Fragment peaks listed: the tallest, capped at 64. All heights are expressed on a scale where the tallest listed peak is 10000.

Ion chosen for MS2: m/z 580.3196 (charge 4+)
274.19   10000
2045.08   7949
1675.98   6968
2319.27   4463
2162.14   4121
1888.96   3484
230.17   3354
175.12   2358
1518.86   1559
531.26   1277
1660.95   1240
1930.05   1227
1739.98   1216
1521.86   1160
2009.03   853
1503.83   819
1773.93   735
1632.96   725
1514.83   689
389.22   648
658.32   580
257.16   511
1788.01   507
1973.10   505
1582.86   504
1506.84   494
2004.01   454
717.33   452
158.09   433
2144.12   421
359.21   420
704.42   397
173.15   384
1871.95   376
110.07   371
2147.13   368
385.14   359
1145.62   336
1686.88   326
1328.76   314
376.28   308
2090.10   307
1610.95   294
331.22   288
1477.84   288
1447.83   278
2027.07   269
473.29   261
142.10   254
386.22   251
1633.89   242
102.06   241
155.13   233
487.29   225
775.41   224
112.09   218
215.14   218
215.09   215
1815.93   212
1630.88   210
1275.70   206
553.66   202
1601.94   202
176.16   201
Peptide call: [TMT6plex]-EGDGEAK[TMT6plex]SAK[TMT6plex]PGDDVR (0.99)
Formula: C89[13C]12H167N24[15N]3O34 | Theoretical neutral mass: 2317.2482 Da | Error: +0.5 ppm | Bond coverage: 8 of 15 | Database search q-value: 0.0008 | Protein's organism: Homo sapiens
Ions assigned:
imm(E)	102.06
imm(R-NH3)	112.09
y_1-NH3+	158.09
y_1+	175.12
cleaved tag	230.17
y_2-NH3+	257.16
y_2+	274.19
a_1+	331.22
b_1+	359.21
PGDD internal	385.14
y_3+	389.22
b_3+	531.26
y_6+	658.32
b_5+	717.33
b_7+	1145.62
y_11+	1601.94
a_10+	1632.96
b_10+	1660.95
b_11-H2O+	1739.98
y_13+	1788.01
b_13+	1930.05
b_14-H2O+	2027.07
b_14+	2045.08

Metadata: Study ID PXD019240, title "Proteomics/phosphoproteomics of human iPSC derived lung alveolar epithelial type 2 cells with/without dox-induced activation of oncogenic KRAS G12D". The origin of the sample is Homo sapiens. Protein cleavage by trypsin. The mass spectrometer was Q Exactive HF-X. Charge deconvolution was applied to those fragments whose charge was readable.